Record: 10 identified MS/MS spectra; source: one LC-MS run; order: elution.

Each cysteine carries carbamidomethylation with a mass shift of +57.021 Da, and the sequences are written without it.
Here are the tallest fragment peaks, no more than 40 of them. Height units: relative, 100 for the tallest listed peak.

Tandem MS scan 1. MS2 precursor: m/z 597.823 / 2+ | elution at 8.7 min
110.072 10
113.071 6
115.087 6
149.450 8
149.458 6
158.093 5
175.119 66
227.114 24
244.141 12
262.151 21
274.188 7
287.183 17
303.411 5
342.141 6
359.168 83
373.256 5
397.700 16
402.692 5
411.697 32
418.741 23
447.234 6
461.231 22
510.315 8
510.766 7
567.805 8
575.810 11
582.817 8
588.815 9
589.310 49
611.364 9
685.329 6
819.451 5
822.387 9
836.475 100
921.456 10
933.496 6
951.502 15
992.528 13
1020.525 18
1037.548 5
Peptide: SRDPQTHVVR
How sure: 99%
Other candidates: none close
Assigned peaks:
110.072 → imm(H)
158.093 → y1-NH3
175.119 → y1
227.114 → b2-NH3
244.141 → b2
274.188 → y2
342.141 → b3-NH3
359.168 → b3
373.256 → y3
402.692 → b7-H2O++
411.697 → b7++
418.741 → y7++
461.231 → b8++
510.315 → y4
510.766 → b9++
588.815 → precursor-H2O++
589.310 → precursor-NH3++
611.364 → y5
685.329 → b6
819.451 → y7-NH3
822.387 → b7
836.475 → y7
921.456 → b8
933.496 → y8-H2O
951.502 → y8
992.528 → a9
1020.525 → b9

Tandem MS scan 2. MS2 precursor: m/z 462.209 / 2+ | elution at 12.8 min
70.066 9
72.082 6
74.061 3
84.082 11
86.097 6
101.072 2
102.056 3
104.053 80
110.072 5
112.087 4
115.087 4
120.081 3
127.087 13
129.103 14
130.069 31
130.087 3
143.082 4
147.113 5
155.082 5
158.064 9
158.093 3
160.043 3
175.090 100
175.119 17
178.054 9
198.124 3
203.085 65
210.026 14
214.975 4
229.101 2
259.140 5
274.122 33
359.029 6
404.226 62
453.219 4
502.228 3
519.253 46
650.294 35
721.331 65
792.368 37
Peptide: MAAMDGATR
How sure: 99%
Other candidates: none close
Assigned peaks:
74.061 → imm(T)
104.053 → imm(M)
112.087 → imm(R-NH3)
115.087 → AA-CO internal
143.082 → AA internal
158.093 → y1-NH3
175.090 → a2
175.119 → y1
203.085 → b2
259.140 → y2-NH3
274.122 → b3
404.226 → y4
502.228 → y5-NH3
519.253 → y5
650.294 → y6
721.331 → y7
792.368 → y8

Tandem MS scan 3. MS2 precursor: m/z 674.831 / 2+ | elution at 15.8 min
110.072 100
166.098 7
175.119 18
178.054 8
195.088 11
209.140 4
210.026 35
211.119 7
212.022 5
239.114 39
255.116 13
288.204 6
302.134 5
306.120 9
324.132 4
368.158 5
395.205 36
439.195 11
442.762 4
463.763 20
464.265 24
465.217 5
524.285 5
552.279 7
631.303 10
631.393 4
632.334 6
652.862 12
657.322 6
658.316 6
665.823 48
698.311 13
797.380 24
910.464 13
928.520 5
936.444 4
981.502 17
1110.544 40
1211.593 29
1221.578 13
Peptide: HTEAIVTSDYGR
How sure: 99%
Other candidates: none close
Assigned peaks:
110.072 → imm(H)
175.119 → y1
211.119 → a2
239.114 → b2
302.134 → TEA internal
368.158 → b3
395.205 → y3
439.195 → b4
524.285 → a5
552.279 → b5
665.823 → precursor-H2O++
698.311 → y6
797.380 → y7
910.464 → y8
936.444 → b9-H2O
981.502 → y9
1110.544 → y10
1211.593 → y11

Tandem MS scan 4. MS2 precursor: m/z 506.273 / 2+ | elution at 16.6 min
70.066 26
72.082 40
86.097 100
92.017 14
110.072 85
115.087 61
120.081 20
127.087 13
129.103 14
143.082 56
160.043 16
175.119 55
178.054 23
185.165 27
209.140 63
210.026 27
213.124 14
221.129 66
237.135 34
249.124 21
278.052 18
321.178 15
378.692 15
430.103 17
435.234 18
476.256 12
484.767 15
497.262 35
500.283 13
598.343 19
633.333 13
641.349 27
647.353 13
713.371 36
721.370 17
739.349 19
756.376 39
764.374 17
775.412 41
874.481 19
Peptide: HVQFPVER
How sure: 99%
Other candidates: none close
Assigned peaks:
70.066 → imm(P)
72.082 → imm(V)
110.072 → imm(H)
120.081 → imm(F)
175.119 → y1
209.140 → a2
237.135 → b2
500.283 → y4
647.353 → y5
775.412 → y6
874.481 → y7

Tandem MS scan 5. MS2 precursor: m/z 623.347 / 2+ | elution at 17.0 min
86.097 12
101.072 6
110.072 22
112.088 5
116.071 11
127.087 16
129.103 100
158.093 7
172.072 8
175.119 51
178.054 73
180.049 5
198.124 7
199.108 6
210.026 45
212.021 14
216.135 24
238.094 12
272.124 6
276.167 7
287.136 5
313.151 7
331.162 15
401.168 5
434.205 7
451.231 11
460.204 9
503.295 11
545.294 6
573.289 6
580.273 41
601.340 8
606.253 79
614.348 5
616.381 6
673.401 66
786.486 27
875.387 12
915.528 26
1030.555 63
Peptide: SKDEIGIQTVR
How sure: 99%
Other candidates: none close
Assigned peaks:
86.097 → imm(L/I)
101.072 → imm(Q)
112.088 → imm(R-NH3)
158.093 → y1-NH3
175.119 → y1
198.124 → b2-H2O
199.108 → b2-NH3
216.135 → b2
313.151 → b3-H2O
331.162 → b3
460.204 → b4
503.295 → y4
545.294 → a5
573.289 → b5
616.381 → y5
673.401 → y6
786.486 → y7
915.528 → y8
1030.555 → y9

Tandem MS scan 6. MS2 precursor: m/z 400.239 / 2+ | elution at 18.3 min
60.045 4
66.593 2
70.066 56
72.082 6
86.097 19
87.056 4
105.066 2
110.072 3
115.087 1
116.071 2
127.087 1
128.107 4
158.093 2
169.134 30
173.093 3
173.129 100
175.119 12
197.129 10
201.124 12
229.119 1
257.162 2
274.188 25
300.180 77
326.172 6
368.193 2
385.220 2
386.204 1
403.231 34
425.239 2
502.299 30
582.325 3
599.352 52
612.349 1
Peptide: SIPVEVR
How sure: 95%
Other candidates: none close
Assigned peaks:
60.045 → a1
70.066 → imm(P)
72.082 → imm(V)
86.097 → imm(L/I)
158.093 → y1-NH3
169.134 → PV-CO internal
173.129 → a2
175.119 → y1
197.129 → PV internal
201.124 → b2
229.119 → VE internal
257.162 → y2-NH3
274.188 → y2
300.180 → y5++
326.172 → PVE internal
385.220 → y3-H2O
386.204 → y3-NH3
403.231 → y3
425.239 → PVEV internal
502.299 → y4
582.325 → y5-NH3
599.352 → y5

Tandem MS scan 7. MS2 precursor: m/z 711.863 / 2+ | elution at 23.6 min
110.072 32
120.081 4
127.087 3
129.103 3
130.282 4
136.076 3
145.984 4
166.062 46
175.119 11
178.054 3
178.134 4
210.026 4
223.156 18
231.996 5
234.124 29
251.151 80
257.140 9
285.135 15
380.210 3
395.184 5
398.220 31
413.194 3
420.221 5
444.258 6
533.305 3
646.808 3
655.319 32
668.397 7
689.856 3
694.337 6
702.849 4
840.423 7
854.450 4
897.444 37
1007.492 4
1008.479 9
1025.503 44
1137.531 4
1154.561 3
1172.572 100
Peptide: IHFQGGSYLGTSR
How sure: 99%
Other candidates: none close
Assigned peaks:
110.072 → imm(H)
120.081 → imm(F)
136.076 → imm(Y)
175.119 → y1
223.156 → a2
251.151 → b2
257.140 → HF-CO internal
285.135 → HF internal
380.210 → b3-H2O
398.220 → b3
413.194 → HFQ internal
420.221 → y4
533.305 → y5
646.808 → y12-NH3++
655.319 → y12++
840.423 → y8
897.444 → y9
1007.492 → y10-H2O
1008.479 → y10-NH3
1025.503 → y10
1154.561 → y11-H2O
1172.572 → y11

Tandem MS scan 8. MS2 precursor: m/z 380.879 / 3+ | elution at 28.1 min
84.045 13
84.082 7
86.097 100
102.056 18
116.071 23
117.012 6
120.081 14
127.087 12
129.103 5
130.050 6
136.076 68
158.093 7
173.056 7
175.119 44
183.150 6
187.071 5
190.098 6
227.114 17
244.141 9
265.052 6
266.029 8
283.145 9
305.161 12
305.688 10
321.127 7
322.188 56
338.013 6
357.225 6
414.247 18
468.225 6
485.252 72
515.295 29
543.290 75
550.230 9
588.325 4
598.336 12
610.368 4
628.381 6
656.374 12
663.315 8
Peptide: SRLGELYFR
How sure: 99%
Other candidates: none close
Assigned peaks:
84.045 → imm(E-H2O)
86.097 → imm(L/I)
102.056 → imm(E)
120.081 → imm(F)
136.076 → imm(Y)
158.093 → y1-NH3
175.119 → y1
187.071 → GE internal
227.114 → b2-NH3
244.141 → b2
305.161 → y2-NH3
322.188 → y2
357.225 → b3
414.247 → b4
468.225 → y3-NH3
485.252 → y3
515.295 → a5
543.290 → b5
598.336 → y4
628.381 → a6
656.374 → b6

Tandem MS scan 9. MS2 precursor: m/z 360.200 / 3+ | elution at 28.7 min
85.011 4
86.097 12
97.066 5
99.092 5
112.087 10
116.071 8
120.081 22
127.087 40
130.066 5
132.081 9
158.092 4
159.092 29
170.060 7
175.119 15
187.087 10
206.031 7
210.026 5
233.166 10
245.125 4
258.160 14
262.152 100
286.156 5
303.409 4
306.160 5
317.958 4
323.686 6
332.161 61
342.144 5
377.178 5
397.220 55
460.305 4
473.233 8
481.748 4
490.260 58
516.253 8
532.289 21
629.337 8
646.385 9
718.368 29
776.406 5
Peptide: VWFIRDSR
How sure: 99%
Other candidates: none close
Assigned peaks:
86.097 → imm(L/I)
112.087 → imm(R-NH3)
120.081 → imm(F)
158.092 → y1-NH3
159.092 → imm(W)
175.119 → y1
245.125 → y2-NH3
258.160 → a2
262.152 → y2
286.156 → b2
323.686 → y5++
377.178 → y3
397.220 → y6++
481.748 → y7-NH3++
490.260 → y7++
516.253 → y4-NH3
532.289 → FIRD internal
629.337 → y5-NH3
776.406 → y6-NH3

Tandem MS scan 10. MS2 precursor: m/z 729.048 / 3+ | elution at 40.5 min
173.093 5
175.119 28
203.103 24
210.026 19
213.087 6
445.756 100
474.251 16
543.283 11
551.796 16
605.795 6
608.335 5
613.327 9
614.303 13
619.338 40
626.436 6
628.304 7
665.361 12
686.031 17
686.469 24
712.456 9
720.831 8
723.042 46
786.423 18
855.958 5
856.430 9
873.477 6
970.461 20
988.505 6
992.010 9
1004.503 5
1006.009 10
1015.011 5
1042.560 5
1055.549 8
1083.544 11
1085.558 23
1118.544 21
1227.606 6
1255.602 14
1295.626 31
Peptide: EAEQRLENIPDFIRPMAR
How sure: 90%
Other candidates: none close
Assigned peaks:
173.093 → a2
175.119 → y1
213.087 → PD internal
445.756 → y7++
474.251 → y4
543.283 → y9-NH3++
551.796 → y9++
608.335 → y10++
613.327 → y5-NH3
619.338 → y15+++
665.361 → y11++
686.031 → y17+++
723.042 → precursor-H2O+++
786.423 → y13++
855.958 → y14-NH3++
873.477 → y7-NH3
970.461 → b8
988.505 → y8-NH3
1006.009 → b17++
1055.549 → a9
1083.544 → b9
1085.558 → y9-NH3
1295.626 → b11

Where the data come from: Source species: Candidatus Nitrospira inopinata. The sample was digested using trypsin. Acquisition: HCD on Q Exactive HF.